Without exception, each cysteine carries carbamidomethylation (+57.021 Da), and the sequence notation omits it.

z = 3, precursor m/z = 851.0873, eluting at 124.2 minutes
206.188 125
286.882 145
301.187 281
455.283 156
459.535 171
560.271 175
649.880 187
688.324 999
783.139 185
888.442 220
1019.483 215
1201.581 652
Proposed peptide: IGMPCLTLYLTSPSESLGAGSDGPK (60%)
Fragment annotation: 301.187 -> y3, 560.271 -> y6, 688.324 -> y8, 888.442 -> y10, 1201.581 -> y13

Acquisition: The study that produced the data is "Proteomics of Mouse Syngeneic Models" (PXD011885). Material from Mus musculus was analysed. Conditions of this sample: strain: F9; tumor type: teratocarcinoma; extract: membrane-enriched fraction. Proteins were proteolysed with trypsin. Data were collected with HCD fragmentation on Q Exactive.